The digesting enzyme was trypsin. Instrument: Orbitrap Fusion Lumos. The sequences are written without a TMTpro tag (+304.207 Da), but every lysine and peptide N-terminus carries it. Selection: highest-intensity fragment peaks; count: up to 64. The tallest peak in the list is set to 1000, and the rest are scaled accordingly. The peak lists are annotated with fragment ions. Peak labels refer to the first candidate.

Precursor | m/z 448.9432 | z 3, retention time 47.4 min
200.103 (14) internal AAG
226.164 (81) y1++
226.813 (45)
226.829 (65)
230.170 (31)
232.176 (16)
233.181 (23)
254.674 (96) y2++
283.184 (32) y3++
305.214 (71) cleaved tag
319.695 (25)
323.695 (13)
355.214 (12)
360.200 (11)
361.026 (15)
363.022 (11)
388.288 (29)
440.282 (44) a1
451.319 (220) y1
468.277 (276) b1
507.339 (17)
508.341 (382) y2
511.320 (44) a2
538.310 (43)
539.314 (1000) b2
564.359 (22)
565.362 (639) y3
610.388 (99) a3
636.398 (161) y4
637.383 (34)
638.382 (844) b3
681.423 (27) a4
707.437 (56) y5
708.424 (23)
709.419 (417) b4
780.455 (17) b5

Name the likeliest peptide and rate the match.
{"YAVAAGGK": "near certain, 99%"}

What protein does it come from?
Putative cytochrome B subunit (sdhC, Q6MRQ1), residues 89 to 96.

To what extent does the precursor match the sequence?
theoretical_mz=448.9426; error=+1.4 ppm.

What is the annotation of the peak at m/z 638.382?
m/z 638.382, ion b3, the first 3 residues (YAV), charge 1+.